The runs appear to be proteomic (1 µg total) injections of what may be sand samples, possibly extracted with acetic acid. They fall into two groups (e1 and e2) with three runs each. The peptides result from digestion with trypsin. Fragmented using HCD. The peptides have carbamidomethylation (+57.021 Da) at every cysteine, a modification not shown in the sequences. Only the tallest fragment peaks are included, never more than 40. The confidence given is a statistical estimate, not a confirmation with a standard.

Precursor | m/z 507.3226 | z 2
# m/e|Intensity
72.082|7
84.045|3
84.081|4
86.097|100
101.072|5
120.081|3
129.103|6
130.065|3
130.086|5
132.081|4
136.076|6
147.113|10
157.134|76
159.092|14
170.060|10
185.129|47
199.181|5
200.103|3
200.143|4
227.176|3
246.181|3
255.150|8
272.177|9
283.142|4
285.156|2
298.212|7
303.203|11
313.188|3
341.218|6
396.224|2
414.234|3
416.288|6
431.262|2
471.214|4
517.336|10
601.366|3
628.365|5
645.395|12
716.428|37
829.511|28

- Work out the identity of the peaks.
  147.11 = y(1) +K, 246.18 = y(2) +V, 303.20 = y(3) +G, 416.29 = y(4) +L, 517.34 = y(5) +T, 645.40 = y(6) +Q, 716.43 = y(7) +A, 829.51 = y(8) +L, 185.13 = b(2) +AL, 298.21 = b(3) +L, 129.10 = y(1)-H2O, 130.09 = y(1)-NH3, 628.37 = y(6)-NH3, 157.13 = a(2), 199.18 = internal LL-CO, 200.10 = internal AQ, 227.18 = internal LL, 313.19 = internal LAQ, 414.23 = internal LAQT, 72.08 = imm(V), 84.05 = imm(Q-NH3), 84.08 = imm(K-NH3), 86.10 = imm(L/I), 101.07 = imm(Q)

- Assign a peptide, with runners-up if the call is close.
  - ALLAQTLGVK [very high]